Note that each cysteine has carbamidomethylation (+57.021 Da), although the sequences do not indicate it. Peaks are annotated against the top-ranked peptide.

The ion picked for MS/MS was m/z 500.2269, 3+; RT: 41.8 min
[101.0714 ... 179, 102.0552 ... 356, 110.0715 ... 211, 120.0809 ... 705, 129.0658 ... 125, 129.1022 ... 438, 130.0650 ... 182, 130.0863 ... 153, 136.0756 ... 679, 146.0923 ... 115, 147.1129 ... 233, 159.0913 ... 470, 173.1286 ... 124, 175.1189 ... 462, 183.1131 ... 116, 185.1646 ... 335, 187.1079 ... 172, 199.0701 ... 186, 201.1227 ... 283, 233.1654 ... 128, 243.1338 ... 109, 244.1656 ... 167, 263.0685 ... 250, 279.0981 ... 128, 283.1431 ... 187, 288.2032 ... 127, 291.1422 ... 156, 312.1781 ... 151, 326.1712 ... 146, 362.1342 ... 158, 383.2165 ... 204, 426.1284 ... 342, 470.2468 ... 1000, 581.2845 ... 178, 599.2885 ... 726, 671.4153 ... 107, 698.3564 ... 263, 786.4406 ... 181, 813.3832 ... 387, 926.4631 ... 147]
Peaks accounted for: 102.0552 [imm E] | 110.0715 [imm H] | 120.0809 [imm F] | 136.0756 [imm Y] | 175.1189 [y1] | 199.0701 [b2-CH4SO] | 263.0685 [b2] | 279.0981 [DY internal] | 291.1422 [y5-H2O++] | 312.1781 [y2] | 362.1342 [b3-CH4SO] | 383.2165 [y3] | 426.1284 [b3] | 470.2468 [y4] | 581.2845 [y5-H2O] | 599.2885 [y5] | 698.3564 [y6] | 813.3832 [y7] | 926.4631 [y8]
Best hit: M[+15.9949]DYFLDVESAHR 99%
Mods: oxidation on M1; Molecular formula: C65H95N17O22S; Backbone bonds with an ion: 10 of 11; Organism: Mus musculus; Neutral mass: 1497.659 Da

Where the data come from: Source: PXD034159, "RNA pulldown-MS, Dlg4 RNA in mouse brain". Derived from Mus musculus. Sample details: material: brain lysate; extract: RNA pulldown eluate (biotin elution). Protease: trypsin. The instrument was Q Exactive HF.